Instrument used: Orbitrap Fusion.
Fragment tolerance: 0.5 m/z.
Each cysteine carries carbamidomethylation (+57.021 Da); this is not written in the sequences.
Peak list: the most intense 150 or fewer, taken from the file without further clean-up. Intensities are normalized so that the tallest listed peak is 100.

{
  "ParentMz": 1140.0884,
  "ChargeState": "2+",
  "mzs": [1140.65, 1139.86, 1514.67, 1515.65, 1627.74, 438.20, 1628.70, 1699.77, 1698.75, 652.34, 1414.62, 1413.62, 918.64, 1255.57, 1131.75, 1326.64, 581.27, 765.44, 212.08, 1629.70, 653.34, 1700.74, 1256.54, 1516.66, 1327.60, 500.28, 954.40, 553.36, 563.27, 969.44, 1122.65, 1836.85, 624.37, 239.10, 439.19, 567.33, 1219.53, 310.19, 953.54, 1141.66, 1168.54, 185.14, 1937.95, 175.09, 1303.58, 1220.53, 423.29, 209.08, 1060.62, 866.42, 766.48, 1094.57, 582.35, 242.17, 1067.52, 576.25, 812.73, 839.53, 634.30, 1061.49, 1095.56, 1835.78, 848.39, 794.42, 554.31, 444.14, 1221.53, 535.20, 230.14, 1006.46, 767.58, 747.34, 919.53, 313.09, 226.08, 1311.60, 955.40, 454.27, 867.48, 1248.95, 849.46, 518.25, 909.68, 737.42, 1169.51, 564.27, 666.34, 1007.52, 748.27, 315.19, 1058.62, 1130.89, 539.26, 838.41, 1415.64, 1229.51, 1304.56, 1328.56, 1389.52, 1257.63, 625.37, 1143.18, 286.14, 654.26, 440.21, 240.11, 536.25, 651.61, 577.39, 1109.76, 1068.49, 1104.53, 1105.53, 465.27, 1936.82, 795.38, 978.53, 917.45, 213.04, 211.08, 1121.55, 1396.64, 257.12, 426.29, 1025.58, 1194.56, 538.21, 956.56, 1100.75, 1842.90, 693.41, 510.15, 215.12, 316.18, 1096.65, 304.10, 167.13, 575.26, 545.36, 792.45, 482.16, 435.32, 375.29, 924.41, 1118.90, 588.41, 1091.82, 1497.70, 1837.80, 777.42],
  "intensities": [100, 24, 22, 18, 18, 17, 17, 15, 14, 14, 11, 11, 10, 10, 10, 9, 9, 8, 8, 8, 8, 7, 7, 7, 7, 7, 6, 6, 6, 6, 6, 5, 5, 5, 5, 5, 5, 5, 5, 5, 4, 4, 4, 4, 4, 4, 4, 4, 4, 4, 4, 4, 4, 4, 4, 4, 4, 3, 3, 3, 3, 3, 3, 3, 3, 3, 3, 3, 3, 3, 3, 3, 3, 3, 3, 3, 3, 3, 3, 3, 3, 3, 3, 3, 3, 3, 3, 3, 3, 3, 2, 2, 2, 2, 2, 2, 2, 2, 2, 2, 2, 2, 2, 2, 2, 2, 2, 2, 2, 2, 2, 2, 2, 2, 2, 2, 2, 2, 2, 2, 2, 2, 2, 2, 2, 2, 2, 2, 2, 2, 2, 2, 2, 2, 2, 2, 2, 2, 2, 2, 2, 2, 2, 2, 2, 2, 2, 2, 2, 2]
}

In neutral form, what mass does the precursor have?
It comes to 2278.162 Da, via (m/z − 1.00728) × 2.

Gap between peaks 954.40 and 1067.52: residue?
Subtraction gives 113.12, which matches the residue mass of leucine or isoleucine (L/I) (113.08).

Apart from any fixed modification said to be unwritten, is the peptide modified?
Yes: a heavy SILAC label on R22.

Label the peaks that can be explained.
185.14 -> y1 | 242.17 -> y2 | 438.20 -> y4 | 567.33 -> y5 | 666.34 -> y6 | 794.42 -> y7 | 954.40 -> y8 | 1067.52 -> y9 | 1168.54 -> y10 | 1255.57 -> y11 | 1326.64 -> y12 | 1413.62 -> y13 | 1514.67 -> y14 | 1627.74 -> y15 | 1698.75 -> y16 | 1835.78 -> y17 | 918.64 -> y17^2 | 1936.82 -> y18 | 1025.58 -> y19^2 | 230.14 -> b3 | 444.14 -> b5 | 581.27 -> b6 | 652.34 -> b7 | 765.44 -> b8 | 866.42 -> b9 | 953.54 -> b10 | 1396.64 -> y13-NH3 | 1497.70 -> y14-NH3 | 212.08 -> b3-H2O | 563.27 -> b6-H2O | 634.30 -> b7-H2O | 747.34 -> b8-H2O | 848.39 -> b9-H2O | 1006.46 -> b11-H2O | 1194.56 -> b13-H2O | 315.19 -> a4 | 624.37 -> a7 | 737.42 -> a8 | 838.41 -> a9 | 439.19 -> y4 isotope | 564.27 -> b6-H2O isotope | 582.35 -> b6 isotope | 766.48 -> b8 isotope | 867.48 -> b9 isotope | 955.40 -> y8 isotope | 1068.49 -> y9 isotope | 1169.51 -> y10 isotope | 1256.54 -> y11 isotope | 1327.60 -> y12 isotope | 1414.62 -> y13 isotope | 1515.65 -> y14 isotope | 1628.70 -> y15 isotope | 1699.77 -> y16 isotope

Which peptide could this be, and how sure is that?
GTAITHALTSASTLCQVEPVGR[Label:13C(6)15N(4)], 0.99

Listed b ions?
b3, b5, b6, b7, b8, b9 and b10.

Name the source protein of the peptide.
DnaJ homolog subfamily C member 2 (DNAJC2, Q99543), residues 12 to 33.

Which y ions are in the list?
y1, y2, y4, y5, y6, y7, y8, y9, y10, y11, y12, y13, y14, y15, y16, y17, y18 and y19.

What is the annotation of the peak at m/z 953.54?
The peak at m/z 953.54 comes from b10, that is, the first 10 residues (GTAITHALTS), charge 1+.